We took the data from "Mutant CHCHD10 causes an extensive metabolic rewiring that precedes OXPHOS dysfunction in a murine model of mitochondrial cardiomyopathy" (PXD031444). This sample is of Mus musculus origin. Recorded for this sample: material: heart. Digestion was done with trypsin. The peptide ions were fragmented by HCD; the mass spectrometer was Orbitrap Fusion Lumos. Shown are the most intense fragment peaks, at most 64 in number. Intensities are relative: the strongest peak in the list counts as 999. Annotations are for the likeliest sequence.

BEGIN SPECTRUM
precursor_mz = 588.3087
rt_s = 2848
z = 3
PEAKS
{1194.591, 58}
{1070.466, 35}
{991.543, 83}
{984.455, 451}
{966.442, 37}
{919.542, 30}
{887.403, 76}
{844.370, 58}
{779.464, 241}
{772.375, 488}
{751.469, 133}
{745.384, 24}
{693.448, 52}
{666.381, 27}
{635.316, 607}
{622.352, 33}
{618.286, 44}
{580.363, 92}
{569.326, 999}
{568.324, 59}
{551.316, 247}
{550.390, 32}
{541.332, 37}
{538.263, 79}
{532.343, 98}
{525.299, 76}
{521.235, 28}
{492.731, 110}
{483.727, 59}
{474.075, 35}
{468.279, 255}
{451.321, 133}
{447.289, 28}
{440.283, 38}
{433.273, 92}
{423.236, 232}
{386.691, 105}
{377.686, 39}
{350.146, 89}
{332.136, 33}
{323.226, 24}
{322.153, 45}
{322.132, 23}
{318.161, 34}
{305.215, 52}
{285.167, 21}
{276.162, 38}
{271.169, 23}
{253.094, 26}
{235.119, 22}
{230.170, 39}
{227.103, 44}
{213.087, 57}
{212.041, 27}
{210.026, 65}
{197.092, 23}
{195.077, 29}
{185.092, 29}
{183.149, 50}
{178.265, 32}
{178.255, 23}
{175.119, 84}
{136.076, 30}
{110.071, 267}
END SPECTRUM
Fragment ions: 110.07 immonium H | 136.08 immonium Y | 175.12 y1 | 185.09 int(PD-CO) | 213.09 int(PD) | 235.12 int(HP) | 253.09 int(DH) | 305.22 tag ion | 318.16 y5^2+ | 350.15 int(PDH) | 377.69 y6-H2O^2+ | 386.69 y6^2+ | 423.24 y3 | 440.28 a1 | 468.28 b1 | 483.73 y8-H2O^2+ | 492.73 y8^2+ | 521.24 y4-NH3 | 538.26 y4 | 541.33 a2 | 551.32 b2-H2O | 569.33 b2 | 618.29 y5-NH3 | 635.32 y5 | 666.38 b3 | 751.47 a4 | 772.38 y6 | 779.46 b4 | 887.40 y7 | 966.44 y8-H2O | 984.46 y8 | 991.54 b6 | 1194.59 y10
Call: [+304.2071]-YTPIPDHPDFTR
Reliability: very high, 99%
Mods: a TMTpro tag on the N-terminus; Chemical formula: C75[13C]7H120N18[15N]2O23; Monoisotopic mass: 1761.9011 Da; Error: +1.8 ppm; Explained intensity: 78%; Bond coverage: 10 of 11; From protein: Nebulin-related-anchoring protein (Nrap, Q80XB4); Position in protein: 1488-1499; Taxon: Mus musculus; Observed mass: 1761.904 Da